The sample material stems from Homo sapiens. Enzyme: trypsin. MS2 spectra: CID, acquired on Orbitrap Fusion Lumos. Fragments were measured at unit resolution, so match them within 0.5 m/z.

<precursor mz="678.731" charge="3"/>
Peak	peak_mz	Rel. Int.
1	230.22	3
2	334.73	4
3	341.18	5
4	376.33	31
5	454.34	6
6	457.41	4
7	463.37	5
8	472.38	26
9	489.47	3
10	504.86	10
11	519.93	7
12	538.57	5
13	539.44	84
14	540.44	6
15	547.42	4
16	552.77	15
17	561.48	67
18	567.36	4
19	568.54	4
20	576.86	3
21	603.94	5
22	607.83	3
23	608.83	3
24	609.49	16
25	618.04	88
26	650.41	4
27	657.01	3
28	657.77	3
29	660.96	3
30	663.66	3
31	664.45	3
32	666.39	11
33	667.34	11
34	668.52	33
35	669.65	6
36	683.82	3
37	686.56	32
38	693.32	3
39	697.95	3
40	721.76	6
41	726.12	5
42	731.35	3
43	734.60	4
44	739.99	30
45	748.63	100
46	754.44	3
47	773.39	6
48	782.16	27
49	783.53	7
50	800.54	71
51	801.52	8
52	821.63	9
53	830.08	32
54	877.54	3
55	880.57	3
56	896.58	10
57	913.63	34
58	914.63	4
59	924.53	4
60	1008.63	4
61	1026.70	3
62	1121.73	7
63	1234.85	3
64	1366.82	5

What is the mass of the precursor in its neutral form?
2033.171 Da, i.e. (m/z − 1.00728) × 3.

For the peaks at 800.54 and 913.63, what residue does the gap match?
They sit 113.09 apart, and that matches leucine or isoleucine (L/I) (residue mass 113.08).

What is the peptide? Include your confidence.
NK[TMT6plex]PVPDQIINFYK[TMT6plex]
Reliability: almost certain

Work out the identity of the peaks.
376.33: y1 +K[TMT6plex], 539.44: y2 +Y, 686.56: y3 +F, 800.54: y4 +N, 913.63: y5 +I, 457.41: y5^2, 1026.70: y6 +I, 1366.82: y9 +PDQ, 782.16: y11^2 +PV, 472.38: b2 +NK[TMT6plex], 668.52: b4 +PV, 880.57: b6 +PD, 1008.63: b7 +Q, 504.86: b7^2, 1121.73: b8 +I, 561.48: b8^2, 1234.85: b9 +I, 618.04: b9^2, 748.63: b11^2 +NF, 830.08: b12^2 +Y, 783.53: y4-NH3, 896.58: y5-NH3, 454.34: b2-H2O, 650.41: b4-H2O, 552.77: b8-H2O^2 or b8-NH3^2, 540.44: y2 isotope, 669.65: b4 isotope, 801.52: y4 isotope, 914.63: y5 isotope

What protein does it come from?
Dedicator of cytokinesis protein 2 (DOCK2, Q92608), residues 1423 to 1435.

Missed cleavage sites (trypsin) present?
No, none.